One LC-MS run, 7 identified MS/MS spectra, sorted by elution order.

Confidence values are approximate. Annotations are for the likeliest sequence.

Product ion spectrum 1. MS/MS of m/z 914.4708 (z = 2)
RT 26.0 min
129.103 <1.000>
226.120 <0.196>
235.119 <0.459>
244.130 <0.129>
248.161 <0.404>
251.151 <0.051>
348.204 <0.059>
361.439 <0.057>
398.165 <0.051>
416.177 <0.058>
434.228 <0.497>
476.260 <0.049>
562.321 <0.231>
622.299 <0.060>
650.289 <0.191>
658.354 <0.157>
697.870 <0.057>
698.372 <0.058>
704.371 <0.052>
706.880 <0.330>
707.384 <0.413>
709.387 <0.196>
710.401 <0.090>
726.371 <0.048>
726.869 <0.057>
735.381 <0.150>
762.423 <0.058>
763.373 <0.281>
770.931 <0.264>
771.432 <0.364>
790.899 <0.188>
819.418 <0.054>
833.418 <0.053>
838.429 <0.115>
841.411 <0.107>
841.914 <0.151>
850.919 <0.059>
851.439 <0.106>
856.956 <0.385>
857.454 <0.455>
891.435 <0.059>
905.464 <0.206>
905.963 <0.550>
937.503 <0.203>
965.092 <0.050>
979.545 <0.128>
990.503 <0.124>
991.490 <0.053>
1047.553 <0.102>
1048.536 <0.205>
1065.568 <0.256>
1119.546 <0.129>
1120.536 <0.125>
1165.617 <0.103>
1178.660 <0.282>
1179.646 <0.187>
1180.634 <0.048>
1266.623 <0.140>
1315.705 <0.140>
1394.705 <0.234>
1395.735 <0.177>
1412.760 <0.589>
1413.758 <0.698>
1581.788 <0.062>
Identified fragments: 248.161 = y2 +TK; 434.228 = y4 +GE; 562.321 = y5 +K; 709.387 = y6 +F; 838.429 = y7 +E; 937.503 = y8 +V; 1065.568 = y9 +Q; 1178.660 = y10 +I; 1315.705 = y11 +H; 658.354 = y11²⁺; 1412.760 = y12 +P; 706.880 = y12²⁺; 770.931 = y13²⁺ +K; 856.956 = y15²⁺ +GD; 416.177 = b4; 650.289 = b6 +PH; 763.373 = b7 +I; 891.435 = b8 +Q; 990.503 = b9 +V; 1119.546 = b10 +E; 1266.623 = b11 +F; 1394.705 = b12 +K; 697.870 = b12²⁺; 726.371 = b13²⁺ +G; 790.899 = b14²⁺ +E; 841.411 = b15²⁺ +T; 129.103 = y1-H2O; 1047.553 = y9-H2O; 1048.536 = y9-NH3; 1395.735 = y12-NH3; 698.372 = y12-NH3²⁺; 762.423 = y13-NH3²⁺; 398.165 = b4-H2O; 622.299 = a6; 735.381 = a7; 905.464 = precursor-H2O²⁺; 905.963 = precursor-NH3²⁺; 235.119 = internal PH; 244.130 = internal DK; 251.151 = internal HI; 348.204 = internal PHI; 476.260 = internal PHIQ; 704.371 = internal PHIQVE; 707.384 = y12²⁺ isotope; 726.869 = b13²⁺ isotope; 771.432 = y13²⁺ isotope; 841.914 = b15²⁺ isotope; 857.454 = y15²⁺ isotope; 1413.758 = y12 isotope
Top hit: DGDKPHIQVEFKGETK - 99%
Molecular formula: C80H126N22O27; Neutral mass: 1826.927 Da

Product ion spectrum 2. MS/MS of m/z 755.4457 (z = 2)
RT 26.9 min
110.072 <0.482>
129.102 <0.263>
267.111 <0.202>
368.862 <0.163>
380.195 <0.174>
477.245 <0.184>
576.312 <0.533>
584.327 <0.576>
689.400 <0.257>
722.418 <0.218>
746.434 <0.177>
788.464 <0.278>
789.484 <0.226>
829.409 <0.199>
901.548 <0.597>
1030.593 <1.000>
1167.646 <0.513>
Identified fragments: 477.245 = y5; 576.312 = y6 +V; 689.400 = y7 +L; 788.464 = y8 +V; 901.548 = y9 +I; 1030.593 = y10 +E; 1167.646 = y11 +H; 584.327 = y11²⁺; 722.418 = b6; 746.434 = precursor-H2O²⁺; 267.111 = internal HE; 380.195 = internal IHE; 110.072 = immonium H
Top hit: KTIHEIVLVGGSTR - 99%
Molecular formula: C66H116N20O20; Neutral mass: 1508.877 Da

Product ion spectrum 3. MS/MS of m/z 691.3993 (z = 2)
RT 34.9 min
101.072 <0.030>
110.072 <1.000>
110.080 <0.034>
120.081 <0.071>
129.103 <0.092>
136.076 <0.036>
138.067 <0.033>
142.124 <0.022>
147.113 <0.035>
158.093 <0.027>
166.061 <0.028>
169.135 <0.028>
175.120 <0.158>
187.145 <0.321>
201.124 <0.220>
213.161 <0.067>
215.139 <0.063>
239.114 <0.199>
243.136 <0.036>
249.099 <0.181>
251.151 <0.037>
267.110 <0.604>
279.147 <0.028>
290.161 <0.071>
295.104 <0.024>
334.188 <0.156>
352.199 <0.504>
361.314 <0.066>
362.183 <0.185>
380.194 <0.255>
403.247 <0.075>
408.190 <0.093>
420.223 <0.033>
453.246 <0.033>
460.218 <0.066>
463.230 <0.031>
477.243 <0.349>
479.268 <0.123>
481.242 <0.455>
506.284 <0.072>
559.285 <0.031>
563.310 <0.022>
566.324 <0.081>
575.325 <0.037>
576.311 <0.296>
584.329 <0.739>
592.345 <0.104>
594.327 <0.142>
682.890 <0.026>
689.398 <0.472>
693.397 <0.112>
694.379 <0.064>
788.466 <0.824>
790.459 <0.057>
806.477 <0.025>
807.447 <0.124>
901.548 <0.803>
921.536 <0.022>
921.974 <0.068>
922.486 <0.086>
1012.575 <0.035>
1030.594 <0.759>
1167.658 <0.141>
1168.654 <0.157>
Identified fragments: 175.120 = y1 +R; 420.223 = y4 +GST; 477.243 = y5 +G; 576.311 = y6 +V; 689.398 = y7 +L; 788.466 = y8 +V; 901.548 = y9 +I; 1030.594 = y10 +E; 1167.658 = y11 +H; 584.329 = y11²⁺; 215.139 = b2 +TI; 352.199 = b3 +H; 481.242 = b4 +E; 594.327 = b5 +I; 693.397 = b6 +V; 806.477 = b7 +L; 158.093 = y1-NH3; 460.218 = y5-NH3; 559.285 = y6-NH3; 1012.575 = y10-H2O; 575.325 = y11-H2O²⁺; 334.188 = b3-H2O; 463.230 = b4-H2O; 187.145 = a2; 453.246 = a4; 213.161 = internal IV; 239.114 = internal HE-CO; 243.136 = internal EI; 249.099 = internal HE-H2O; 251.151 = internal IH; 267.110 = internal HE; 362.183 = internal IHE-H2O; 380.194 = internal IHE; 110.072 = immonium H; 1168.654 = y11 isotope
Top hit: TIHEIVLVGGSTR - 99%
Molecular formula: C60H104N18O19; Neutral mass: 1380.784 Da

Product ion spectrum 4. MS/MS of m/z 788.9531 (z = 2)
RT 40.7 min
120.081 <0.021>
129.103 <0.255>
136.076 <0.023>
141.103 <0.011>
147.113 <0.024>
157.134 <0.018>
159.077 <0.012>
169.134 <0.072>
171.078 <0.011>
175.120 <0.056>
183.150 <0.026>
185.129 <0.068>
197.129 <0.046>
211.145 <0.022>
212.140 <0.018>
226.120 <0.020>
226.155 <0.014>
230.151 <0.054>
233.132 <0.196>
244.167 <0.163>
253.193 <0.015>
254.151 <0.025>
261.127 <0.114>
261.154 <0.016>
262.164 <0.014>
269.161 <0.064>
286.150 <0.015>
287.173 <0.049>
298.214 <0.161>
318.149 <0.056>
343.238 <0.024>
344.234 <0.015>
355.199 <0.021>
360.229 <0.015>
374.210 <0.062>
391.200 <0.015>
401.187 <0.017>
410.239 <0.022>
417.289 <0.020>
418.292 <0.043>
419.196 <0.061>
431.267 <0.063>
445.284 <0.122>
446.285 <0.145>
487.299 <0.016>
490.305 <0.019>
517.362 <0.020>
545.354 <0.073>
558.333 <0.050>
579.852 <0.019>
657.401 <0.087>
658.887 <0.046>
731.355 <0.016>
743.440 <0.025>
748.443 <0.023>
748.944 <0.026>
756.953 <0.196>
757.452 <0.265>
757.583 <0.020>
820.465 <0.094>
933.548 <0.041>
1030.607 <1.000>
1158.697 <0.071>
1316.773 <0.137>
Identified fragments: 175.120 = y1 +R; 374.210 = y3 +AQ; 487.299 = y4 +L; 558.333 = y5 +A; 657.401 = y6 +V; 820.465 = y7 +Y; 933.548 = y8 +L; 1030.607 = y9 +P; 1158.697 = y10 +K; 579.852 = y10²⁺; 1316.773 = y12 +GT; 658.887 = y12²⁺; 261.127 = b2 +M(ox)I; 318.149 = b3 +G; 419.196 = b4 +T; 286.150 = y2-NH3; 197.129 = b2-CH4SO; 254.151 = b3-CH4SO; 355.199 = b4-CH4SO; 401.187 = b4-H2O; 233.132 = a2; 391.200 = a4; 157.134 = internal AL-CO; 159.077 = internal GT; 183.150 = internal PL-CO; 185.129 = internal AL; 211.145 = internal PL; 212.140 = internal TK-H2O; 226.155 = internal KP; 230.151 = internal TK; 269.161 = internal GTK-H2O; 287.173 = internal GTK; 136.076 = immonium Y
Top hit: M(ox)IGTKPLYVALAQR - 99%
Molecular formula: C71H121N19O19S; Neutral mass: 1575.892 Da

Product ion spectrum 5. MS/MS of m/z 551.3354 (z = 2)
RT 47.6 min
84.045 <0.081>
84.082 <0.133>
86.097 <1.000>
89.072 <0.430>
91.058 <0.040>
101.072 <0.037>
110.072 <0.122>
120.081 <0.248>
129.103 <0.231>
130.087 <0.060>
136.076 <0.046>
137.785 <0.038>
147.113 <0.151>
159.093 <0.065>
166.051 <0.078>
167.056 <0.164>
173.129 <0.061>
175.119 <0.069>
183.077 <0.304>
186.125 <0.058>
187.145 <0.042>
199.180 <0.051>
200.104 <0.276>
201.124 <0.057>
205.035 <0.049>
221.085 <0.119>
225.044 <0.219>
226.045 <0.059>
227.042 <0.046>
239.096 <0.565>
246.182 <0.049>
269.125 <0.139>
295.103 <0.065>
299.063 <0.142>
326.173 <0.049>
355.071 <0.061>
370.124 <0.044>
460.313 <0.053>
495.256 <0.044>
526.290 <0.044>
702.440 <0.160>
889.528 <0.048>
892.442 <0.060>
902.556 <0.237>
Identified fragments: 147.113 = y1 +K; 246.182 = y2 +V; 460.313 = y4 +TL; 702.440 = y6 +IE; 902.556 = y8 +SI; 200.104 = b2 +AQ; 129.103 = y1-H2O; 130.087 = y1-NH3; 183.077 = b2-NH3; 269.125 = b3-H2O; 84.045 = immonium E-H2O; 84.082 = immonium K-NH3; 86.097 = immonium L/I; 101.072 = immonium Q
Top hit: AQSIIETLVK - 90%
Molecular formula: C49H88N12O16; Neutral mass: 1100.656 Da

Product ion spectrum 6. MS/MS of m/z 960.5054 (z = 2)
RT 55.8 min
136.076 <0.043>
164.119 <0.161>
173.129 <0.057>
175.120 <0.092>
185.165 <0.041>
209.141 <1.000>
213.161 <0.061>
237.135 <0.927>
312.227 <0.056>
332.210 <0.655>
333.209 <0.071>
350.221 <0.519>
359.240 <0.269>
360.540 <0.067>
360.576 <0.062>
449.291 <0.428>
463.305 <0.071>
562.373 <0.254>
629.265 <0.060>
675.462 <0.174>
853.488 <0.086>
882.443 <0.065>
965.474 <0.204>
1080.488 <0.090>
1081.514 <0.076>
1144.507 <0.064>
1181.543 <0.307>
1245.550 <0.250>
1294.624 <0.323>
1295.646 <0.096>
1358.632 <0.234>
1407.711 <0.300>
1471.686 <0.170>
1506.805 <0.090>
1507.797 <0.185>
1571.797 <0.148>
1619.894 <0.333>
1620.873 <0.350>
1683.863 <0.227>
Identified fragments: 175.120 = y1 +R; 359.240 = y3 +AL; 882.443 = y8; 1144.507 = y10 +DM(ox); 1245.550 = y11 +T; 1358.632 = y12 +L; 1683.863 = y15 +LVL; 237.135 = b2 +HV; 350.221 = b3 +L; 449.291 = b4 +V; 562.373 = b5 +L; 675.462 = b6 +L; 965.474 = y9-CH4SO; 1181.543 = y11-CH4SO; 1407.711 = y13-CH4SO; 332.210 = b3-H2O; 209.141 = a2; 185.165 = internal VL-CO; 213.161 = internal VL; 312.227 = internal VLV; 136.076 = immonium Y
Top hit: HVLVLLTDM(ox)SSYADALR - 99%
Molecular formula: C84H138N22O27S; Neutral mass: 1918.996 Da

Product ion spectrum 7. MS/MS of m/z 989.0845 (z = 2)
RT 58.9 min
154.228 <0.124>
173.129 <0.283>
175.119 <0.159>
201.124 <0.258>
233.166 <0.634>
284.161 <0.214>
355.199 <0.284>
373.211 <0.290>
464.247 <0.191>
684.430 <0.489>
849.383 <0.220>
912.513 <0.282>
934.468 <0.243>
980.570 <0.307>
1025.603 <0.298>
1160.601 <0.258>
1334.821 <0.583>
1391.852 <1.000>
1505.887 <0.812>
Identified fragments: 1025.603 = y9; 1334.821 = y12 +PLV; 1391.852 = y13 +G; 1505.887 = y14 +N; 201.124 = b2 +TV; 373.211 = b4 +TA; 284.161 = b3-H2O; 355.199 = b4-H2O; 173.129 = a2; 980.570 = precursor-NH3²⁺
Top hit: TVTAVNGPLVILDNIRGPK - 90%
Molecular formula: C88H153N25O26; Neutral mass: 1976.154 Da

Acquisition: The specimen is from Dictyostelium discoideum. Peptides were produced with trypsin as the protease. Setup: Q Exactive, HCD.